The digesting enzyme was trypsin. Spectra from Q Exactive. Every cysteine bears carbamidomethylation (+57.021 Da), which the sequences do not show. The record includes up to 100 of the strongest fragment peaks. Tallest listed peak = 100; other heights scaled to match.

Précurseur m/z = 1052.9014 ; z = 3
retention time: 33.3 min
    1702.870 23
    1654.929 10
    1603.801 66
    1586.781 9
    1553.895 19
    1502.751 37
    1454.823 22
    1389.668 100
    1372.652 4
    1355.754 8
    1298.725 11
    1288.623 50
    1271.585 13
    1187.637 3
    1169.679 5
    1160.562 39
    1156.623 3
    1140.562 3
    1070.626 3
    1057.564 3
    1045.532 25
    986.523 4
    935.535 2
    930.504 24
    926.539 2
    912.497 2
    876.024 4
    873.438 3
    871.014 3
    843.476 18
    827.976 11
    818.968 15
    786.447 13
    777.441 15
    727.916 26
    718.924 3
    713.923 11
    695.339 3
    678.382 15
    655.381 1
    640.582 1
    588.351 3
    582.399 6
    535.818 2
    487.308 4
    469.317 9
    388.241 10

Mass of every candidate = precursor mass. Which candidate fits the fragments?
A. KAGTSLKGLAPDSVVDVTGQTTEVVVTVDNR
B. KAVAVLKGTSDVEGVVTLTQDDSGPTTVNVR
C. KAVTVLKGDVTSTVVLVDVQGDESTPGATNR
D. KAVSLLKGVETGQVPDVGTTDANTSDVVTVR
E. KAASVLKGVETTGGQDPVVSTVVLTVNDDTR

B, sequence KAVAVLKGTSDVEGVVTLTQDDSGPTTVNVR.

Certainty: 0.99
Annotation: 487.308 -> y4 | 588.351 -> y5 | 786.447 -> y7 | 843.476 -> y8 | 930.504 -> y9 | 1045.532 -> y10 | 1160.562 -> y11 | 1288.623 -> y12 | 1389.668 -> y13 | 695.339 -> y13++ | 1502.751 -> y14 | 1603.801 -> y15 | 1702.870 -> y16 | 986.523 -> y29+++ | 469.317 -> b5 | 582.399 -> b6 | 1070.626 -> b11 | 535.818 -> b11++ | 1169.679 -> b12 | 1298.725 -> b13 | 1355.754 -> b14 | 678.382 -> b14++ | 1454.823 -> b15 | 727.916 -> b15++ | 1553.895 -> b16 | 777.441 -> b16++ | 1654.929 -> b17 | 827.976 -> b17++ | 912.497 -> y9-H2O | 1271.585 -> y12-NH3 | 1372.652 -> y13-NH3 | 1586.781 -> y15-NH3 | 818.968 -> b17-H2O++ | 926.539 -> b19-NH3++